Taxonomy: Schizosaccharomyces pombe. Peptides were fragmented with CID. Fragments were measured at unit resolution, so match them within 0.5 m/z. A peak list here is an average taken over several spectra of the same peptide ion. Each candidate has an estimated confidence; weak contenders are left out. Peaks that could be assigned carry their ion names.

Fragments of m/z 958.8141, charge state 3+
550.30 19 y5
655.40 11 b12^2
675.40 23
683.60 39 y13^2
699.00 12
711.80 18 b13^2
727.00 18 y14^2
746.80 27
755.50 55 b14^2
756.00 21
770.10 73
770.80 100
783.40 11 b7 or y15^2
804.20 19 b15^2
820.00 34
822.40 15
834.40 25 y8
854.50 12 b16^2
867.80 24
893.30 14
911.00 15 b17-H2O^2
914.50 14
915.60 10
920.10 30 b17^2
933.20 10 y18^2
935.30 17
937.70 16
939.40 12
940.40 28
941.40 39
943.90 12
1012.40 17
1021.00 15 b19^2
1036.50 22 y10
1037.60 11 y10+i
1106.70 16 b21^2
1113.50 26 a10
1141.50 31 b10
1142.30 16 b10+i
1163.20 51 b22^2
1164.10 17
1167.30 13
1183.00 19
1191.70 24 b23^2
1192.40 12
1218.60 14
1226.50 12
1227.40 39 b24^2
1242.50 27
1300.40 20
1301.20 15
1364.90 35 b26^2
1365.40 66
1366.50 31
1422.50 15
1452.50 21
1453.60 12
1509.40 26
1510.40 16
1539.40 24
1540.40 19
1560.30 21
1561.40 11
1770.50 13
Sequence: NYPAHTVINMPALSPTMTTGNIGAFQK
Match confidence: secure, 99%
Chemical formula: C127H200N34O38S2
Monoisotopic mass: 2873.4204 Da
Matched intensity: 38%
From protein: Dihydrolipoyllysine-residue acetyltransferase component of pyruvate dehydrogenase complex, mitochondrial (lat1, O59816)
Protein positions: 49-75